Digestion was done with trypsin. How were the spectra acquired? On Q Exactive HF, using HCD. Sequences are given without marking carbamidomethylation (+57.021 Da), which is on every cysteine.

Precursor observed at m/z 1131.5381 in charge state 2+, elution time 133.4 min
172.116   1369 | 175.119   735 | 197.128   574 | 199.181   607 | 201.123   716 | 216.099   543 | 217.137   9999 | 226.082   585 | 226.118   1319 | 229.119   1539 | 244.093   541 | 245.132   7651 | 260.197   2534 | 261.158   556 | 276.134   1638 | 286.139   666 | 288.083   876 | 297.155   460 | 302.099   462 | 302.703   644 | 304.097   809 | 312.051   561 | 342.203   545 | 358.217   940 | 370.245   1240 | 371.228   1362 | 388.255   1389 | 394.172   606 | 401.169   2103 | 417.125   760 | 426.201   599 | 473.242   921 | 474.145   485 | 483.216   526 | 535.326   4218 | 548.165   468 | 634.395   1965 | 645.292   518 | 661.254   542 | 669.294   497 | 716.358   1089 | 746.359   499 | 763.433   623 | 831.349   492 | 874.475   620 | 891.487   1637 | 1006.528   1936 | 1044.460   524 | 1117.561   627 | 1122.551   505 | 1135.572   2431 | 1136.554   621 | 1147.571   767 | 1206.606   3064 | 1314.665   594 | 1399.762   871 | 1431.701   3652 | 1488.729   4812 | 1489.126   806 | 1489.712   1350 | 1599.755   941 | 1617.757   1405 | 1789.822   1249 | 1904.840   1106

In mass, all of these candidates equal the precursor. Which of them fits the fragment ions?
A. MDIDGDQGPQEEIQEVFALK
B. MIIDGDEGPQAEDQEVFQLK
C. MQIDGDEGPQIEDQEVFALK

B
The number of matched b and y ions is 1 for A, 20 for B and 1 for C.

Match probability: 99%
What each peak is:
  201.123 int ID-CO
  216.099 int DQ-CO
  217.137 a2
  226.118 int PQ
  229.119 int ID
  244.093 int DQ
  245.132 b2
  260.197 y2
  276.134 int FQ
  286.139 int IDG
  288.083 int DGD
  297.155 int PQA
  302.099 int GDE
  342.203 int IID
  358.217 b3
  370.245 y3-H2O
  371.228 y3-NH3
  388.255 y3
  401.169 int IDGD
  417.125 int DGDE
  426.201 int PQAE
  473.242 b4
  535.326 y4
  634.395 y5
  645.292 b6
  716.358 y12(2+)
  763.433 y6
  831.349 b8
  874.475 y7-NH3
  891.487 y7
  1006.528 y8
  1117.561 y9-H2O
  1135.572 y9
  1206.606 y10
  1431.701 y12
  1488.729 y13
  1599.755 y14-H2O
  1617.757 y14
  1789.822 y16
  1904.840 y17